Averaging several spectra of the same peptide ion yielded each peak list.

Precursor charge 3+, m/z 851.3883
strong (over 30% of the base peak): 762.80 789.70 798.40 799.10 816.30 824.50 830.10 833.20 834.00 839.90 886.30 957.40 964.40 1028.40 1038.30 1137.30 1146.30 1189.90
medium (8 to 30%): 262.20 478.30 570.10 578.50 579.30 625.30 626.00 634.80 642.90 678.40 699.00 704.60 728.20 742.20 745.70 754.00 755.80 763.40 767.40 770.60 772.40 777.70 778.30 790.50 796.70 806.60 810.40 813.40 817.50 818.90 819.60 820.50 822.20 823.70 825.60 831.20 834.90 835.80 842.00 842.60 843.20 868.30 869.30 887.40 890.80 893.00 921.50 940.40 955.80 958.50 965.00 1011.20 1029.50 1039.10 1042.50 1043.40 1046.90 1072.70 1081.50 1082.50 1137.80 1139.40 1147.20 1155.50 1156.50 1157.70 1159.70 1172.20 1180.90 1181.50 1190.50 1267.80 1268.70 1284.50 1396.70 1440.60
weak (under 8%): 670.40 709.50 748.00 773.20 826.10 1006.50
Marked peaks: 262.20 (y2), 478.30 (y4), 625.30 (y5), 886.30 (y7), 957.40 (y8), 1028.40 (y9), 1156.50 (y10), 1284.50 (y11), 642.90 (y11^2), 755.80 (y13^2), 820.50 (y14^2), 1159.70 (y20^2), 1042.50 (b9), 1155.50 (b10), 578.50 (b10^2), 1268.70 (b11), 634.80 (b11^2), 1396.70 (b12), 699.00 (b12^2), 762.80 (b13^2), 798.40 (b14^2), 834.00 (b15^2), 964.40 (b17^2), 1038.30 (b18^2), 1081.50 (b19^2), 1146.30 (b20^2), 1189.90 (b21^2), 869.30 (y7-NH3), 940.40 (y8-NH3), 626.00 (b11-H2O^2), 754.00 (b13-H2O^2), 1072.70 (b19-H2O^2), 772.40 (y6 or a7), 887.40 (y7 M+1), 958.50 (y8 M+1), 1029.50 (y9 M+1), 1157.70 (y10 M+1)
Top candidate: AYNADHQLELLQQAANM(ox)M(ox)SESR, probability 99%
Modifications: oxidation on M17 and oxidation on M18
Elemental formula: C104H166N32O39S2
Theoretical neutral mass: 2551.1431 Da
Matched intensity: 49%
Bond coverage: 14 of 21
Source protein: DNA repair protein rhp51 (rhp51, P36601)
Protein positions: 216-237
Order taken from the database: A1-Y2, N3-L8, N16-M17

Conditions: Sample organism: Schizosaccharomyces pombe. Fragmentation | CID. Fragment tolerance: 0.5 m/z.